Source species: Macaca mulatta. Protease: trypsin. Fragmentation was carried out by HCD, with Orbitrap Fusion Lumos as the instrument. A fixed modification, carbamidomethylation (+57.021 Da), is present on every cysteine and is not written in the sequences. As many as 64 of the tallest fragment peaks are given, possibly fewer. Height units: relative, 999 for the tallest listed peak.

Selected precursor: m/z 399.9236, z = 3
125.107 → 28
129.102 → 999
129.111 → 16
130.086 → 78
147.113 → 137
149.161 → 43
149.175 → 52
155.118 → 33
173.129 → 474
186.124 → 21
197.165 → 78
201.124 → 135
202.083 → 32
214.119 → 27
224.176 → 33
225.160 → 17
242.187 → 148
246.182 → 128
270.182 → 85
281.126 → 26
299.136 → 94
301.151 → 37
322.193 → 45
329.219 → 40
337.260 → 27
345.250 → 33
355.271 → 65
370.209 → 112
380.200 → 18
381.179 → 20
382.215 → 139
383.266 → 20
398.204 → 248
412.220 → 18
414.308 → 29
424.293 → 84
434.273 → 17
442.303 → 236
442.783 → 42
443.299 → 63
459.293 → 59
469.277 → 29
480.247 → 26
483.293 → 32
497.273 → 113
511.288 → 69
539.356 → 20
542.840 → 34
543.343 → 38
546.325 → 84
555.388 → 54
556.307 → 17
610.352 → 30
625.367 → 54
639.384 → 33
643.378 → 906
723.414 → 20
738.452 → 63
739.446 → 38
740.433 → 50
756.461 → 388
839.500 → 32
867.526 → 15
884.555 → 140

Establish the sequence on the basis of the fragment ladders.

Converting the precursor at m/z 399.9236 (3+) to neutral mass gives 1196.749 Da.

y series (read from the C-terminus; start 19.018, water plus a proton):
y1 147.113: +128.095 = K
y2 246.182: +99.069 = V
y3 345.250: +99.068 = V
y4 459.293: +114.043 = N
y5 546.325: +87.032 = S
y6 643.378: +97.053 = P
y7 756.461: +113.083 = L/I
y8 884.555: +128.094 = K
The gap from the last y ion to the whole peptide (MH+) is 313.20, which corresponds to an unassigned stretch

b ions: N-terminus first, starting mass one proton (1.007):
b2 201.124: +200.117 = a gap that fits L/I + S, or T + V (order open)
b4 442.303: +241.179 = a gap that fits K + L/I (order open)
b5 555.388: +113.085 = L/I

The complement of y 884.555 lies 113.08 from b 201.124: L/I

Partial sequence: [200.117 Da]LKLPSNVVK. L stands for leucine or isoleucine, which have the same mass.

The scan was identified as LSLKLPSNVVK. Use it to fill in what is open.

- LS: calculated 200.116, observed 200.117
Peptide mass: 1196.749 Da (calculated).

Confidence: firm
Peak annotations: 129.102 y1-H2O, 130.086 y1-NH3, 147.113 y1, 173.129 y3²⁺, 186.124 internal-NV-CO, 201.124 b2, 202.083 internal-SN, 214.119 internal-NV, 242.187 internal-LK, 246.182 y2, 281.126 internal-PSN-H2O, 299.136 internal-PSN, 301.151 internal-SNV, 322.193 y6²⁺, 329.219 internal-SLK, 345.250 y3, 355.271 internal-LKL, 398.204 internal-PSNV, 412.220 internal-LPSN, 414.308 a4, 424.293 b4-H2O, 434.273 y8-NH3²⁺, 442.303 b4, 442.783 y8²⁺, 459.293 y4, 497.273 internal-PSNVV, 542.840 y10²⁺, 543.343 y10²⁺ 13C, 546.325 y5, 555.388 b5, 625.367 y6-H2O, 643.378 y6, 738.452 y7-H2O, 756.461 y7, 867.526 y8-NH3, 884.555 y8